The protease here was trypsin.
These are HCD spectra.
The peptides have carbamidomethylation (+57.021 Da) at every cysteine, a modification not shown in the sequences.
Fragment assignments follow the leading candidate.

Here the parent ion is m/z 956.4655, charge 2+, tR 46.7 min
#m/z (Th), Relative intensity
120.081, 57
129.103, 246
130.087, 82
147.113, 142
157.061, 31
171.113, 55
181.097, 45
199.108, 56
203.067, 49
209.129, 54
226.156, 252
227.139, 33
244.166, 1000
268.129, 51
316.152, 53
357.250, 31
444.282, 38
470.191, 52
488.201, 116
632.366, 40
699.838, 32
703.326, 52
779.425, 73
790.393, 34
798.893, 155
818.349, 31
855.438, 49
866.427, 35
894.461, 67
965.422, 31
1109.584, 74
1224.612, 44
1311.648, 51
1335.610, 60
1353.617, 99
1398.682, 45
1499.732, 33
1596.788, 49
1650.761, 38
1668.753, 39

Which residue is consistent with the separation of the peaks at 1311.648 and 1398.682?
The separation is 87.034, consistent with serine (S) at residue mass 87.032.

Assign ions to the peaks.
147.113 -> y(1), 244.166 -> y(2), 357.250 -> y(3), 444.282 -> y(4), 632.366 -> y(6), 779.425 -> y(7), 894.461 -> y(8), 1109.584 -> y(10), 1224.612 -> y(11), 1311.648 -> y(12), 1398.682 -> y(13), 699.838 -> y(13) 2+, 1499.732 -> y(14), 1596.788 -> y(15), 798.893 -> y(15) 2+, 855.438 -> y(16) 2+, 203.067 -> b(2), 316.152 -> b(3), 1668.753 -> b(16), 129.103 -> y(1)-H2O, 130.087 -> y(1)-NH3, 226.156 -> y(2)-H2O, 227.139 -> y(2)-NH3, 1650.761 -> b(16)-H2O, 171.113 -> int. PT-CO, 181.097 -> int. PT-H2O, 199.108 -> int. PT, 488.201 -> int. PTSSD, 120.081 -> Imm-F

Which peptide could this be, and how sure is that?
  SDLPTSSDSKDFSTSIPK | very high

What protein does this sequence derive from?
Interleukin-1 receptor-associated kinase-like 2 (IRAK2, O43187), residues 167 to 184.

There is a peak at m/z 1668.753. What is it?
The signal at m/z 1668.753 is annotated b(16): the first 16 residues (SDLPTSSDSKDFSTSI), charge 1+.

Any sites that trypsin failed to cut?
missed=1; after K10.

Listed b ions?
b2, b3 and b16.